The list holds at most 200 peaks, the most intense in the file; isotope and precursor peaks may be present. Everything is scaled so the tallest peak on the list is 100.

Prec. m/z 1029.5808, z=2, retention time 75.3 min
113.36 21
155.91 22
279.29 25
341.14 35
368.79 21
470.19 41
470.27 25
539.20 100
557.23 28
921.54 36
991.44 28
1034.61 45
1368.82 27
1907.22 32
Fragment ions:
* 921.54 = y(8)
* 1034.61 = y(9)
* 341.14 = b(3)
* 470.19 = b(4)
* 557.23 = b(5)
* 539.20 = b(5)-H2O
Peptide call: [Gln->pyro-Glu]-QQTESLLQLLTPAYITKK (fairly confident)
Modifications: cyclisation to pyroglutamate on the N-terminus | Elemental formula: C94H156N22O29 | Monoisotopic mass: 2057.1409 Da | Error: +3.0 ppm | Matched intensity: 58% | Bond coverage: 5 of 17 | Source protein: Sentrin-specific protease 8 (SENP8, Q96LD8) | Position in protein: 181-198 | Organism: Homo sapiens

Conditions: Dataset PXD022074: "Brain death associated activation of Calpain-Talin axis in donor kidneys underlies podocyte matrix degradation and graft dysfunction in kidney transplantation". Taxon: Homo sapiens. Sample details: run type: fraction series; material: kidney cortex biopsy, pooled; fraction: gel slice 20. Proteolysis: trypsin. Which instrument? Q Exactive HF.